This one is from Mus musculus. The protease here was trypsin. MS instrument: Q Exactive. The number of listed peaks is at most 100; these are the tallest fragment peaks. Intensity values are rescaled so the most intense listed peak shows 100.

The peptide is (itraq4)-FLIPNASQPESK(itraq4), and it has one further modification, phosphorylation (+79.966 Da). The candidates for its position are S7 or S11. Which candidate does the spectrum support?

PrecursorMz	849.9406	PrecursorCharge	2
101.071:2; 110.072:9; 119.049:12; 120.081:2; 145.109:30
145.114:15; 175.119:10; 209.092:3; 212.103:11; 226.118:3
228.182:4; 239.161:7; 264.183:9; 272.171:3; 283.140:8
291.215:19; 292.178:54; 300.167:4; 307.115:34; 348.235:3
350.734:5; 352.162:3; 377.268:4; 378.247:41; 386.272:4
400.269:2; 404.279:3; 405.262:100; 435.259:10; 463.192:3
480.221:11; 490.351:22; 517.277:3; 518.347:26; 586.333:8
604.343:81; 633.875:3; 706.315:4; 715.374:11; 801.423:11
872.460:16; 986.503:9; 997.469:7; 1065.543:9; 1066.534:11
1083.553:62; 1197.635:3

With the modification on S7 there is a fit to y2 at 378.247 and y4 at 604.343; with it on S11 there is not. The modified residue is S7: (itraq4)-FLIPNAS(ph)QPESK(itraq4).

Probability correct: 99%
Fragment matches: immonium Q (101.071); immonium F (120.081); whole tag (145.109); internal PN (212.103); internal QP (226.118); a1 (264.183); internal PNA (283.140); y1 (291.215); b1 (292.178); a2 (377.268); y2 (378.247); b2 (405.262); a3 (490.351); b3 (518.347); y4-H2O (586.333); y4 (604.343); y5-NH3 (715.374); y6-H3PO4 (801.423); y7-H3PO4 (872.460); y8-H3PO4 (986.503); y9-H3PO4 (1083.553)